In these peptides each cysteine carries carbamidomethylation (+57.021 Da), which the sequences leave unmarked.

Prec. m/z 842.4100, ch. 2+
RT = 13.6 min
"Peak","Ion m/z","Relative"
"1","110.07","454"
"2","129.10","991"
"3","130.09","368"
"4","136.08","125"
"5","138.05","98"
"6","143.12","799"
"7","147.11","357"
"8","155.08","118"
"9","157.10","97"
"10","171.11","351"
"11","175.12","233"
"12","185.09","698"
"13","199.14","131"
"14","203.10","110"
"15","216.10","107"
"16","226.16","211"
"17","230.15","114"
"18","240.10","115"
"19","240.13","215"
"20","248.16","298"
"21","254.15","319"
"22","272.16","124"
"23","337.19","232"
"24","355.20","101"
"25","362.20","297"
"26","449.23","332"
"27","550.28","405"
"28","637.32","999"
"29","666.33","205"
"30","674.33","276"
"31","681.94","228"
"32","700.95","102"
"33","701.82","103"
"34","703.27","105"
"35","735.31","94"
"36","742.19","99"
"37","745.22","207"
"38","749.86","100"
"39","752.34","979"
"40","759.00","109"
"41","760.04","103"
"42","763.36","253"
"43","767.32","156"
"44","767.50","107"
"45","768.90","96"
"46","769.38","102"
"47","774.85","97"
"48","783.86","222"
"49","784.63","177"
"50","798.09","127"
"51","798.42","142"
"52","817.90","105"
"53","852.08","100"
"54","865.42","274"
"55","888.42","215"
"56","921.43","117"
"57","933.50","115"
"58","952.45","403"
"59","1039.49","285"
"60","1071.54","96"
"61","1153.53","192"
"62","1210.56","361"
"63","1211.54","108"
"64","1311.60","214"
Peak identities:
147.11: y1+
248.16: y2+
362.20: y3+
449.23: y4+
550.28: y5+
637.32: y6+
752.34: y7+
865.42: y8+
952.45: y9+
1039.49: y10+
1153.53: y11+
1210.56: y12+
1311.60: y13+
171.11: b2+
272.16: b3+
129.10: y1-H2O+
130.09: y1-NH3+
230.15: y2-H2O+
735.31: y7-NH3+
254.15: b3-H2O+
355.20: b4-H2O+
143.12: a2+
185.09: internal TT-H2O
203.10: internal TT
216.10: internal NT
Plausible peptides:
1. GLTTTGNSSLN(deam)STSNTK (confidence 0.99)
PTMs: deamidation on N11
Monoisotopic mass: 1682.7959 Da
Mass error: +5.7 ppm
Share of listed intensity explained: 61%
Protein: Zinc finger RNA-binding protein (ZFR, Q96KR1)
Organism: Homo sapiens
Neutral mass: 1682.805 Da
Stretches of unproven order: G1-L2

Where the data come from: Taxon: Homo sapiens. Recorded for this sample: strain: HUVEC (primary human umbilical vein endothelial cells); material: endothelial cells; treatment: interleukin 1-beta; extract: nuclear protein fraction; method: label-free DDA, Q Exactive. Protein digestion was performed with trypsin. Fragmentation type: HCD.